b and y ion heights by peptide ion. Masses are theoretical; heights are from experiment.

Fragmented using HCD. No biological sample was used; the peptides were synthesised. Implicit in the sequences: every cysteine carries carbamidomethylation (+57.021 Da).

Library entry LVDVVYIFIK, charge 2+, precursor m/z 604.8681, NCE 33
(147.113, 10.9) "y1"; (213.160, 39.8) "b2"; (260.197, 9.9) "y2"; (328.187, 46.6) "b3"; (407.265, 32.1) "y3"; (427.255, 8.3) "b4"; (520.349, 19.9) "y4"; (683.413, 34.5) "y5"
(689.387, 2.5) "b6"; (782.481, 38.4) "y6"; (881.549, 19.9) "y7"; (996.576, 100.0) "y8"; (1095.645, 13.4) "y9"

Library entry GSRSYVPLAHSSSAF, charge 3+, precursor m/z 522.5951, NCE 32
(166.086, 100.0) "y1"; (237.123, 6.2) "y2"; (276.132, 1.0) "b5^2"; (301.162, 2.1) "b3"; (325.666, 0.8) "b6^2"; (374.193, 4.3) "b7^2"; (388.194, 1.9) "b4"; (430.735, 2.1) "b8^2"
(458.730, 7.1) "y9^2"; (466.253, 3.3) "b9^2"; (534.783, 21.3) "b10^2"; (551.257, 15.1) "b5"; (578.299, 23.4) "b11^2"; (621.815, 10.9) "b12^2"; (635.278, 1.3) "y6"; (650.326, 29.3) "b6"
(665.331, 14.7) "b13^2"; (700.849, 4.7) "b14^2"; (706.315, 3.1) "y7"; (819.400, 2.3) "y8"; (860.462, 4.4) "b8"; (916.452, 9.2) "y9"; (931.500, 22.3) "b9"; (1068.558, 1.2) "b10"

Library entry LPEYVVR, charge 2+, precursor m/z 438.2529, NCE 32
(175.119, 25.8) "y1"; (211.144, 6.2) "b2"; (268.663, 1.0) "y4^2"; (274.187, 8.0) "y2"; (340.187, 2.2) "b3"; (373.256, 15.4) "y3"; (381.711, 98.7) "y6^2"; (536.319, 95.2) "y4"
(665.362, 100.0) "y5"; (762.414, 57.5) "y6"

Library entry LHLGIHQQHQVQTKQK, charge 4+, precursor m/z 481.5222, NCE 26
(147.113, 3.8) "y1"; (251.150, 43.4) "b2"; (275.171, 3.4) "y2"; (316.690, 0.9) "y5^2"; (336.203, 4.3) "b6^2"; (364.234, 7.1) "b3"; (366.224, 2.2) "y6^2"; (398.216, 17.0) "b10^3"
(400.232, 2.6) "b7^2"; (403.266, 1.3) "y3"; (418.230, 0.8) "y10^3"; (421.256, 7.7) "b4"; (430.253, 4.9) "y7^2"; (431.239, 7.5) "b11^3"; (463.916, 6.9) "y11^3"; (464.262, 6.1) "b8^2"
(473.925, 6.4) "b12^3"; (498.783, 2.9) "y8^2"; (501.611, 4.3) "y12^3"; (504.314, 9.8) "y4"; (520.618, 18.9) "y13^3"; (532.791, 13.1) "b9^2"; (534.340, 3.5) "b5"; (558.313, 100.0) "y14^3"
(562.812, 2.3) "y9^2"; (592.992, 1.4) "b15^3"; (596.820, 10.3) "b10^2"; (603.999, 28.3) "y15^3"; (626.841, 7.6) "y10^2"; (632.373, 17.9) "y5"; (646.355, 4.7) "b11^2"; (671.399, 1.2) "b6"
(695.371, 6.4) "y11^2"; (731.441, 10.6) "y6"; (751.913, 1.3) "y12^2"; (780.424, 1.3) "y13^2"; (824.955, 1.1) "b14^2"; (859.500, 2.2) "y7"; (927.516, 0.8) "b8"

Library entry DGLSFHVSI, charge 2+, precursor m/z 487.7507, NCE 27
(110.071, 4.9) "imm H"; (132.102, 34.8) "y1"; (173.056, 21.4) "b2"; (219.134, 30.0) "y2"; (286.140, 11.7) "b3"; (373.172, 10.2) "b4"; (401.727, 13.3) "y7^2"; (455.261, 15.0) "y4"
(602.330, 26.7) "y5"; (657.299, 12.7) "b6"; (689.362, 100.0) "y6"; (756.367, 10.3) "b7"; (802.446, 17.7) "y7"; (843.400, 13.4) "b8"; (859.467, 9.7) "y8"

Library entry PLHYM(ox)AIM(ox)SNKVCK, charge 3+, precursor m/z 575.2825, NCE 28
(136.075, 30.1) "imm Y"; (147.113, 86.6) "y1"; (211.144, 25.8) "b2"; (307.143, 31.2) "y2"; (348.203, 16.6) "b3"; (365.173, 27.5) "b6^2"; (406.212, 14.8) "y3"; (511.266, 15.2) "b4"
(533.773, 19.7) "y9^2"; (595.770, 22.3) "b10^2"; (688.822, 44.8) "y11^2"; (709.352, 14.0) "b12^2"; (729.339, 39.1) "b6"; (735.382, 31.1) "y6"; (757.352, 100.0) "y12^2"; (789.367, 36.3) "b13^2"
(813.894, 15.7) "y13^2"; (842.423, 23.5) "b7"; (882.417, 35.4) "y7"

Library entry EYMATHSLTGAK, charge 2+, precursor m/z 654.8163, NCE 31
(147.113, 74.8) "y1"; (218.150, 17.5) "y2"; (275.171, 34.7) "y3"; (293.113, 100.0) "b2"; (376.219, 29.1) "y4"; (407.725, 19.2) "y8^2"; (424.154, 25.0) "b3"; (443.243, 35.0) "y9^2"
(489.303, 9.6) "y5"; (508.763, 71.2) "y10^2"; (576.335, 40.7) "y6"; (590.295, 32.5) "y11^2"; (713.394, 62.9) "y7"; (814.442, 74.1) "y8"; (885.479, 74.8) "y9"; (1016.519, 59.6) "y10"
(1162.520, 13.0) "b11"

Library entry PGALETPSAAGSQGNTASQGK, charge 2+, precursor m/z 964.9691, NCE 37
(147.113, 4.5) "y1"; (155.081, 34.7) "b2"; (204.134, 12.3) "y2"; (226.119, 100.0) "b3"; (332.193, 6.4) "y3"; (339.203, 25.6) "b4"; (419.225, 24.6) "y4"; (468.245, 19.6) "b5"
(490.262, 10.8) "y5"; (569.293, 12.5) "b6"; (591.310, 10.6) "y6"; (705.353, 6.7) "y7"; (762.374, 16.0) "y8"; (824.415, 2.7) "b9"; (890.433, 3.6) "y9"; (977.465, 6.2) "y10"
(1034.486, 13.6) "y11"; (1105.523, 12.1) "y12"; (1176.560, 6.0) "y13"; (1263.592, 4.7) "y14"; (1360.645, 23.0) "y15"; (1461.693, 3.7) "y16"

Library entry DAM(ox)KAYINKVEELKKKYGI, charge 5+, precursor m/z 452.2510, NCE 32
(132.102, 57.0) "y1"; (187.071, 23.8) "b2"; (189.123, 10.7) "y2"; (304.692, 7.0) "y5^2"; (334.107, 12.0) "b3"; (352.187, 9.8) "y3"; (368.739, 20.5) "y6^2"; (402.908, 5.6) "y10^3"
(425.281, 69.5) "y7^2"; (445.606, 9.4) "y11^3"; (462.202, 5.9) "b4"; (480.282, 28.6) "y4"; (483.621, 69.8) "y12^3"; (489.803, 13.3) "y8^2"; (521.315, 59.7) "y13^3"; (533.239, 10.8) "b5"
(554.324, 60.8) "y9^2"; (575.670, 41.3) "y14^3"; (599.349, 28.3) "y15^3"; (603.858, 100.0) "y10^2"; (608.377, 46.3) "y5"; (642.047, 17.1) "y16^3"; (667.906, 50.3) "y11^2"; (696.302, 6.4) "b6"
(724.927, 77.3) "y12^2"; (736.472, 19.8) "y6"; (781.469, 11.7) "y13^2"; (849.556, 7.1) "y7"; (978.598, 4.9) "y8"; (1107.641, 6.7) "y9"